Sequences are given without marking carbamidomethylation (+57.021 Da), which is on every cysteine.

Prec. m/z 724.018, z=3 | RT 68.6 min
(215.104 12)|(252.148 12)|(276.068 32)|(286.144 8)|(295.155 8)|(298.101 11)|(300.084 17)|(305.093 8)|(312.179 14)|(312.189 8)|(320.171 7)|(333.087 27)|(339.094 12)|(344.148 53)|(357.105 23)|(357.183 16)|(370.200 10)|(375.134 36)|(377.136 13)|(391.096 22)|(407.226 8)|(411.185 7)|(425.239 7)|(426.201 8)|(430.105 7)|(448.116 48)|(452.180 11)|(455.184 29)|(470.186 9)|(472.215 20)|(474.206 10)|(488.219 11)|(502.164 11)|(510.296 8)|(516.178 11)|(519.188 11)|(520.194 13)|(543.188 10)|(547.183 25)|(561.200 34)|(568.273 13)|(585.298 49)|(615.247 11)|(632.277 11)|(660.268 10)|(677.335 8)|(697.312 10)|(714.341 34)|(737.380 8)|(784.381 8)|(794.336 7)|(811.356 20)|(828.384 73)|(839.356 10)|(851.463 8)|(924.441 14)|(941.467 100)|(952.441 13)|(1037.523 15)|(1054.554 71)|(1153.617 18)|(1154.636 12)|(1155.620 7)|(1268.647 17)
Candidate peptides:
- DVELLGDCDVIINELCHR | 99%
Protein match: NAD-dependent protein deacetylase sirtuin-1 (SIRT1, Q96EB6); Protein positions: 475-492; Precursor neutral mass: 2169.032 Da; Order not shown by the fragments: D1-V2, L4-C8, H17-R18
Ion assignments:
ion	m/z
y2+	312.18
y3+	472.22
y4+	585.30
y5+	714.34
y6+	828.38
y7+	941.47
y8+	1054.55
y9+	1153.62
y10+	1268.65
b2+	215.10
b3+	344.15
y2-NH3+	295.16
y3-NH3+	455.18
y4-NH3+	568.27
y5-NH3+	697.31
y6-NH3+	811.36
y7-NH3+	924.44
y8-NH3+	1037.52
int. DC	276.07
int. LGD	286.14
int. CH	298.10
int. GDC	333.09
int. CDV	375.13
int. DCD	391.10
int. LCH	411.19
int. GDCD	448.12
int. CDVI	488.22

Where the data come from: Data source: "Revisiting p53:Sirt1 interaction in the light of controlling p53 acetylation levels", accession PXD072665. organism=Homo sapiens. Recorded for this sample: material: recombinant Sirt1; treatment: DSBU cross-linking; extract: AspN and trypsin digest. Protein cleavage by trypsin.